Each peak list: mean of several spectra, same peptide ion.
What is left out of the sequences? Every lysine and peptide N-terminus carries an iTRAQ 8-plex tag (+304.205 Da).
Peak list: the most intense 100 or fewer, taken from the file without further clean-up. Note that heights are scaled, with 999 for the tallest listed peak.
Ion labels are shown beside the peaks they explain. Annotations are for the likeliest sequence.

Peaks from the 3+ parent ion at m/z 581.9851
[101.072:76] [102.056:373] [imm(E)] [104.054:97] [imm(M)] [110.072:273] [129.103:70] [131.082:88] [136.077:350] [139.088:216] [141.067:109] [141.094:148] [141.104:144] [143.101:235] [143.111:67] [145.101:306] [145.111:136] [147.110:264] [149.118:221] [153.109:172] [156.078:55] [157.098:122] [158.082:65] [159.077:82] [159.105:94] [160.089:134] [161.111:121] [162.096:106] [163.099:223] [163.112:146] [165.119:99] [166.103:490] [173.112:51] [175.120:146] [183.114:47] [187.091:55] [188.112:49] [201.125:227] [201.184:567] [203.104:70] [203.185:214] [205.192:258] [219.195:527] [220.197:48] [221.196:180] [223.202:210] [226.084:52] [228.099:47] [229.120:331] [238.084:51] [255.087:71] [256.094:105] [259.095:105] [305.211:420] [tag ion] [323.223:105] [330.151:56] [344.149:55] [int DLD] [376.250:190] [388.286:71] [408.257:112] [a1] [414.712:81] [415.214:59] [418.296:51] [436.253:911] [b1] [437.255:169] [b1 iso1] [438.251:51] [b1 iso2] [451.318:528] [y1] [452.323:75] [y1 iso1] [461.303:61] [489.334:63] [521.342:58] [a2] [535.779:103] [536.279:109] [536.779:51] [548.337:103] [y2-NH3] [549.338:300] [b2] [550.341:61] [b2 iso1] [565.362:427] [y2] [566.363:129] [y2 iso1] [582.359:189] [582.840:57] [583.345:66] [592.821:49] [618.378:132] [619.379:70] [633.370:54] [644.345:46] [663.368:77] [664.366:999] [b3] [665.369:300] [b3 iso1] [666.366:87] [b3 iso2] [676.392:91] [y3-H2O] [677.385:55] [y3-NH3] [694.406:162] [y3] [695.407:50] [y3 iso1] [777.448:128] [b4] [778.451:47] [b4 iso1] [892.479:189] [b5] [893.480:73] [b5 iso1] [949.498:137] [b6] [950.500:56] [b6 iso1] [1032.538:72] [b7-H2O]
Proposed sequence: MIDLDGTENK
Confidence in the match: confident
Modifications: only the fixed ones; Monoisotopic mass: 1742.9334 Da; Protein match: Enolase (eno, P0A6P9); Protein positions: 94-103; Organism: Escherichia coli; Order taken from the database: none

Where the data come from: This one is from Escherichia coli. How were the ions fragmented? By HCD.